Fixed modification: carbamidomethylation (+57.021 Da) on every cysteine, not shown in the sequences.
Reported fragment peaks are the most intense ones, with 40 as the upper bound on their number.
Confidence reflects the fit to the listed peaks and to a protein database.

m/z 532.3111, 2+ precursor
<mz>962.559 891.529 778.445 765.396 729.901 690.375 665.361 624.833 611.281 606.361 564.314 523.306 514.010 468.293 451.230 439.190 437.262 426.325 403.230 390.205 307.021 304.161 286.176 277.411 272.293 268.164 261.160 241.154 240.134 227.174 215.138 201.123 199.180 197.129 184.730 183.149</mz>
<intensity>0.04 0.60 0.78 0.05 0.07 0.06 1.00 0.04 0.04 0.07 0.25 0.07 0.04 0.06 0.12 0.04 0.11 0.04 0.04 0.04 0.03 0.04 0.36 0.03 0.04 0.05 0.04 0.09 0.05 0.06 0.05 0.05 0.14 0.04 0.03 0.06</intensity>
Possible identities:
1. TALLTLFER: high
Chemical formula: C49H82N12O14; Calculated mass: 1062.6073 Da; Precursor error: +0.3 ppm; Intensity explained: 80%; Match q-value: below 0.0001; From protein: Signal recognition particle receptor subunit beta (CTHT_0022040, G0S401); Taxon: Chaetomium thermophilum; Order not shown by the fragments: E8-R9
Assigned peaks: y5+ at 665.361, y6+ at 778.445, y7+ at 891.529, b3+ at 286.176, y4+ at 564.314, internal LL-CO at 199.180, y3+ at 451.230, y7-H2O++ at 437.262, precursor-H2O++ at 523.306, internal LL at 227.174, internal LT at 215.138, b3-H2O+ at 268.164, internal LT-H2O at 197.129, y8+ at 962.559, y2+ at 304.161, internal LF at 261.160, internal LFE at 390.205

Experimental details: Material from Thermochaetoides thermophila was analysed. Conditions of this sample: material: purified mitochondrial complex I. The protease used was trypsin. Recorded with HCD fragmentation (instrument: Orbitrap Fusion Lumos).